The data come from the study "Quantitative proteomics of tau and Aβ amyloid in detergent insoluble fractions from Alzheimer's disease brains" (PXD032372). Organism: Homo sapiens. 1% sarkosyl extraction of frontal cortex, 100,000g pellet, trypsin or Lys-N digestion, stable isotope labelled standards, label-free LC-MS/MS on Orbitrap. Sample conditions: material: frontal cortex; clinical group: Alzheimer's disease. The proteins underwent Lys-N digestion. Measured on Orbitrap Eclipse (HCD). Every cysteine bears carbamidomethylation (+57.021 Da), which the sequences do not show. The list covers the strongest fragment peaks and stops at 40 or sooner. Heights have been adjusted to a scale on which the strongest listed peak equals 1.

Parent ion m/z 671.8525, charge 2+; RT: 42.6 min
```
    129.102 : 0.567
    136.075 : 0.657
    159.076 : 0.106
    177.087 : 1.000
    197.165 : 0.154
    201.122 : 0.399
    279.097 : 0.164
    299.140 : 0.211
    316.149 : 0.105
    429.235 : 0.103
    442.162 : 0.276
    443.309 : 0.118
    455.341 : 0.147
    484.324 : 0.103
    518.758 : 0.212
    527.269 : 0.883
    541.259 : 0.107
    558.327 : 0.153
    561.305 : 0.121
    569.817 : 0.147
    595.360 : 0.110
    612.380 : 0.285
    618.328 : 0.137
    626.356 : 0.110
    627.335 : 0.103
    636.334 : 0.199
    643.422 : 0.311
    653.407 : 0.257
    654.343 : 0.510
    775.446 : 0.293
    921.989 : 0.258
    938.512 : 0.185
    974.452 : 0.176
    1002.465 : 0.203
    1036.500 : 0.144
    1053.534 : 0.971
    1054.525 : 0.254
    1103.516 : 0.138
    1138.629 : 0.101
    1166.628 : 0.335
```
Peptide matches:
#1 KKNLQYYDISA 0.99
Chemical formula: C61H95N15O19; Calculated monoisotopic mass: 1341.6929 Da; Precursor mass error: -1.8 ppm; Explained intensity: 61%; Order not shown by the fragments: K1-L4
Assignments: imm Y 136.08, y2-H2O 159.08, y2 177.09, int. IS 201.12, int. YD 279.10, int. DIS 316.15, int. YYD 442.16, b4 484.32, b8-NH3^2+ 518.76, b8^2+ 527.27, b5-NH3 595.36, b5 612.38, b10-H2O^2+ 618.33, b10^2+ 627.34, b6 775.45, b7 938.51, b8-NH3 1036.50, b8 1053.53, a9 1138.63, b9 1166.63